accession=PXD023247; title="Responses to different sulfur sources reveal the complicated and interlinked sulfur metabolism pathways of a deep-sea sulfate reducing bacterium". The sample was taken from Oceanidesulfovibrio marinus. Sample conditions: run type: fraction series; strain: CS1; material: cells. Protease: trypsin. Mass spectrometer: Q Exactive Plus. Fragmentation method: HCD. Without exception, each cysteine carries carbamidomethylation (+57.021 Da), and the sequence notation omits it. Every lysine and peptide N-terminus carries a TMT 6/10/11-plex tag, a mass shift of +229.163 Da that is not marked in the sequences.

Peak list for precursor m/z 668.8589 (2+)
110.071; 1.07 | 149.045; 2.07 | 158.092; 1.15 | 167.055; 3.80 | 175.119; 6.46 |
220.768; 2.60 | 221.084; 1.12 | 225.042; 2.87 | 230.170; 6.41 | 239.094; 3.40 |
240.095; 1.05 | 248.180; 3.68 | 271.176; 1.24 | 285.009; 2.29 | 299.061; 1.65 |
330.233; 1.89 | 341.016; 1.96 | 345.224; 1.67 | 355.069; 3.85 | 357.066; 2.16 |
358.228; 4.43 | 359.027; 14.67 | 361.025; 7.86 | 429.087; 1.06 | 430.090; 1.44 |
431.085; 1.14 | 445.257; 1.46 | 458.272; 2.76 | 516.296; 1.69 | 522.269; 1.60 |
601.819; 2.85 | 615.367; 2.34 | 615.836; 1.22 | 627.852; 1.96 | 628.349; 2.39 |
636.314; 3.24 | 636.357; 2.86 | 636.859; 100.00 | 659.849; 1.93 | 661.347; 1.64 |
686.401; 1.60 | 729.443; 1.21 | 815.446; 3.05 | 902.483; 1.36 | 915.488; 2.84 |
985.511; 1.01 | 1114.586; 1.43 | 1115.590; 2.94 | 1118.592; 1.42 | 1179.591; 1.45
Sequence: QSAVAESM[+15.9949]LR
Conf.: highly likely, 90%
Formula: C52[13C]4H98N15[15N]O19S
Calculated mass: 1335.7019 Da
Matched intensity: 62%
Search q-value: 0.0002
Protein match: Dihydroxy-acid dehydratase (ilvD, A0A6P1ZKK4)
Residues: 391-400
Organism: Oceanidesulfovibrio marinus
Residues the ladder does not order: M8-L9
Fragment assignments: 158.092 [y1-NH3]; 175.119 [y1]; 230.170 [cleaved tag]; 271.176 [y2-NH3]; 330.233 [a1]; 358.228 [b1]; 445.257 [b2]; 458.272 [y4-CH4SO]; 516.296 [b3]; 522.269 [y4]; 615.367 [b4]; 636.859 [p-CH4SO++]; 659.849 [p-H2O++]; 686.401 [b5]; 815.446 [b6]; 902.483 [b7]; 915.488 [y9-CH4SO]; 985.511 [b8-CH4SO]